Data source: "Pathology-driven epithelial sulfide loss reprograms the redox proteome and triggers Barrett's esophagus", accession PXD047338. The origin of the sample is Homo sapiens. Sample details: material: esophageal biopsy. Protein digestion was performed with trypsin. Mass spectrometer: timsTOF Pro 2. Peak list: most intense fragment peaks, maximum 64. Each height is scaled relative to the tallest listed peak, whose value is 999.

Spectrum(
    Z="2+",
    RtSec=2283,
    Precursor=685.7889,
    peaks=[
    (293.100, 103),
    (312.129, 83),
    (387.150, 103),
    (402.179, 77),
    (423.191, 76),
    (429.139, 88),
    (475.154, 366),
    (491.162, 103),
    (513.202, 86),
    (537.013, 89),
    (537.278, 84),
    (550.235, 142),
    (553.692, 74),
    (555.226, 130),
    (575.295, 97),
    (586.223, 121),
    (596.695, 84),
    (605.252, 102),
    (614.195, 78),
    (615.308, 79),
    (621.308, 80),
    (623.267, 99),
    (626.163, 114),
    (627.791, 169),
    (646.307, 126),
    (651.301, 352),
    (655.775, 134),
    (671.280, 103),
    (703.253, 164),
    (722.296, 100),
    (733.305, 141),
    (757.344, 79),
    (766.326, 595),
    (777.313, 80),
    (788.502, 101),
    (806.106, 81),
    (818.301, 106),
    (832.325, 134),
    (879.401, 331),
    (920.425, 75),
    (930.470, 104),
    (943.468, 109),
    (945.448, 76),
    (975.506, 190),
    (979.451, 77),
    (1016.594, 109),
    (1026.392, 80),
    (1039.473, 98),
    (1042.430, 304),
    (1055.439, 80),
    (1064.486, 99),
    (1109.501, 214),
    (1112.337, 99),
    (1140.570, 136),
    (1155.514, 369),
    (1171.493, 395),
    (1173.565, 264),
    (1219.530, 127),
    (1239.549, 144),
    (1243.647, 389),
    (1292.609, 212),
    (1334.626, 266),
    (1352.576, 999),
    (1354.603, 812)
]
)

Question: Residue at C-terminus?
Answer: Lysine, symbol K.

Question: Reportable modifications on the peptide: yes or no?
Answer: Yes. To be listed: dioxidation on M4 and oxidation on M9.

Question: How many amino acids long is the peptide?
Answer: The peptide has 11 residues.

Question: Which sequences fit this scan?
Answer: QAEM[Dioxidation]LDDLM[Oxidation]EK (0.90)

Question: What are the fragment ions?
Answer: 423.191 y3; 651.301 y5; 766.326 y6; 879.401 y7; 1042.430 y8; 1171.493 y9; 605.252 b5; 513.202 y8-NH3++; 475.154 b4-NH3; 703.253 b6-NH3; 818.301 b7-NH3

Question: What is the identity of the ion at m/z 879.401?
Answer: The signal at m/z 879.401 corresponds to y7, namely the last 7 residues (LDDLMEK), charge 1+.

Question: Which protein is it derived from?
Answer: Adenylate kinase 2, mitochondrial (AK2, P54819), residues 107 to 117.

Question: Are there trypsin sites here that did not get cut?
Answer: None were missed.

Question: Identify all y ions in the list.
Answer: y3, y5, y6, y7, y8 and y9.